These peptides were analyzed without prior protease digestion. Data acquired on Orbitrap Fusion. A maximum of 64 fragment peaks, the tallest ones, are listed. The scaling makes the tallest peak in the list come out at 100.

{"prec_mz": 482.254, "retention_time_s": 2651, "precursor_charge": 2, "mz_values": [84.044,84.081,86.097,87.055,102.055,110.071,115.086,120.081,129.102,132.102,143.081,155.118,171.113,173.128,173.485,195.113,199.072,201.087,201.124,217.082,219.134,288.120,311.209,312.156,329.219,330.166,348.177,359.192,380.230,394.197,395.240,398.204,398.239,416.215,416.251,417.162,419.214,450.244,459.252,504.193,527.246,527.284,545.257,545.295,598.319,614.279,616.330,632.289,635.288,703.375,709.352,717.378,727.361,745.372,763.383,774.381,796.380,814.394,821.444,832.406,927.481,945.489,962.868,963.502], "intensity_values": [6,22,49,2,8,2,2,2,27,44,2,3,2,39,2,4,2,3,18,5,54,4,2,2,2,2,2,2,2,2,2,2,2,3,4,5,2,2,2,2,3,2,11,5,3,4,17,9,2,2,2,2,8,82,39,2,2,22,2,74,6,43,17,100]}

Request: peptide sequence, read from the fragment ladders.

Given a precursor m/z of 482.254 and a charge of 2+, the neutral mass equals 962.493 Da.

From a start of water plus a proton (19.018), the y ions read from the C-terminal end:
y1 132.102: +113.084 = L/I
y2 219.134: +87.032 = S
y3 348.177: +129.043 = E
y4 419.214: +71.037 = A
y6 635.288: +216.074 = a gap that could be C + L/I, or D + T, or E + S
y7 763.383: +128.095 = K
Between the last y ion and the whole peptide (MH+): 200.12 = a gap that could be L/I + S, or T + V

Start at 1.007 (a proton) and follow the b series from the N-terminus:
b2 201.124: +200.117 = a gap that could be L/I + S, or T + V
b3 329.219: +128.095 = K
b4 416.251: +87.032 = S
b5 545.295: +129.044 = E
b6 616.330: +71.035 = A
b7 745.372: +129.042 = E
b8 832.406: +87.034 = S
Remaining mass between the last b ion and MH+ - H2O: 113.08 = L/I

Putting the steps together: {200.117}KSEAESL. This is not a full sequence. Leu and Ile weigh the same, so both are written L.

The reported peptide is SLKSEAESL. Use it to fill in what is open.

200.117: SL, 200.116 by calculation
Its calculated mass is 962.492 Da, and the precursor gives 962.493.

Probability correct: 0.99
Fragment matches:
- 132.102: y1
- 219.134: y2
- 348.177: y3
- 419.214: y4
- 635.288: y6
- 763.383: y7
- 201.124: b2
- 329.219: b3
- 416.251: b4
- 545.295: b5
- 616.330: b6
- 745.372: b7
- 832.406: b8
- 330.166: y3-H2O
- 311.209: b3-H2O
- 398.239: b4-H2O
- 527.284: b5-H2O
- 598.319: b6-H2O
- 727.361: b7-H2O
- 814.394: b8-H2O
- 173.128: a2
- 717.378: a7
- 963.502: p
- 199.072: internal SE-H2O
- 201.087: internal EA
- 217.082: internal SE
- 288.120: internal SEA
- 416.215: internal KSEA
- 417.162: internal SEAE
- 84.044: immonium E-H2O
- 84.081: immonium K-NH3
- 86.097: immonium L/I
- 102.055: immonium E